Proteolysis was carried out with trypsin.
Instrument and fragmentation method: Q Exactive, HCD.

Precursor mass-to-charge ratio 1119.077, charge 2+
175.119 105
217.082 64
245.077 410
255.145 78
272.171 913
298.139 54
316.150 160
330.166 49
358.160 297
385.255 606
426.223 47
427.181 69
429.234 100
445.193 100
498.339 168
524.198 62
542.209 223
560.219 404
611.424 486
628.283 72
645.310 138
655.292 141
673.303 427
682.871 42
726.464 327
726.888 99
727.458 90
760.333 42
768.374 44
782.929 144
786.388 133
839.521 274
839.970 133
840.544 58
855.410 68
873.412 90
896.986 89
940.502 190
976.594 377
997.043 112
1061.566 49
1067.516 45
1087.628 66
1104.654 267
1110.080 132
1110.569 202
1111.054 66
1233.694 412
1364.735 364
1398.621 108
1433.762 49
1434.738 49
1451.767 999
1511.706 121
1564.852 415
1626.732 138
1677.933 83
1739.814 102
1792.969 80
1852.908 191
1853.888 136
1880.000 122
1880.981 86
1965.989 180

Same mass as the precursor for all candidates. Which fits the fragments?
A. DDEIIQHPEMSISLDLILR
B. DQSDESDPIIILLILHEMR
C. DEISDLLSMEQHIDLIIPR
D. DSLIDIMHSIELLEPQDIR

C, peptide DEISDLLSMEQHIDLIIPR.

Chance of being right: 0.99
Labelled peaks: 175.119 [y1], 217.082 [a2], 245.077 [b2], 255.145 [y2-NH3], 272.171 [y2], 298.139 [internal ISD-H2O], 316.150 [internal ISD], 330.166 [a3], 358.160 [b3], 385.255 [y3], 427.181 [b4-H2O], 429.234 [internal ISDL], 445.193 [b4], 498.339 [y4], 542.209 [b5-H2O], 560.219 [b5], 611.424 [y5], 645.310 [a6], 655.292 [b6-H2O], 673.303 [b6], 682.871 [y11^2], 768.374 [b7-H2O], 782.929 [y13^2], 786.388 [b7], 855.410 [b8-H2O], 873.412 [b8], 896.986 [y15^2], 940.502 [y16^2], 976.594 [y8], 997.043 [y17^2], 1061.566 [y18^2], 1087.628 [y9-NH3], 1104.654 [y9], 1110.080 [prec-H2O^2], 1110.569 [prec-NH3^2], 1233.694 [y10], 1364.735 [y11], 1398.621 [b12], 1433.762 [y12-H2O], 1434.738 [y12-NH3], 1451.767 [y12], 1511.706 [b13], 1564.852 [y13], 1626.732 [b14], 1677.933 [y14], 1739.814 [b15], 1792.969 [y15], 1852.908 [b16], 1880.000 [y16], 1965.989 [b17]